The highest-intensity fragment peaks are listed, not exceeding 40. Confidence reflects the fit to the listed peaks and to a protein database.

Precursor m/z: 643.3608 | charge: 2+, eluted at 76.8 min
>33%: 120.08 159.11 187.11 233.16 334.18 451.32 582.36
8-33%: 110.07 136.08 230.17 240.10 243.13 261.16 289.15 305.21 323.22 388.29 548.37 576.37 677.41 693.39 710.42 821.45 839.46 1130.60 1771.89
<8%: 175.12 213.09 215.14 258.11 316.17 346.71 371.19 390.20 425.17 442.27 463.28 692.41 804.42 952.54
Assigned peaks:
y1 451.32
imm F 120.08
y2 582.36
b2 187.11
a2 159.11
b3 334.18
int FL-CO 233.16
y3 710.42
int FL 261.16
y4 839.46
y3-NH3 693.39
cleaved tag 305.21
y4-H2O 821.45
int EQ-H2O 240.10
int LE 243.13
int LEQ 371.19
y3-H2O 692.41
int LE-CO 215.14
int EQ 258.11
int FLE 390.20
b3-H2O 316.17
y5 952.54
Best candidate: SVFLEQMK[TMTpro]
P(correct): 0.99
Chemical formula: C52[13C]7H97N11[15N]2O16S | Monoisotopic mass: 1284.7072 Da | Precursor mass error: -0.2 ppm | Intensity explained: 75% | Cleavages seen: 6 of 7 | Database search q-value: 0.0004 | Source protein: eIF5-mimic protein 2 (Bzw1, Q9CQC6) | Organism: Mus musculus | Precursor neutral mass: 1284.707 Da | Stretches of unproven order: S1-V2

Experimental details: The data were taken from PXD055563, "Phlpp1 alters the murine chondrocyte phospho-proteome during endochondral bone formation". The material is from Mus musculus. Experimental condition: material: chondrocytes; extract: total protein (unenriched); fraction: 02. Proteolysis was carried out with trypsin. Measured on Orbitrap Fusion Lumos.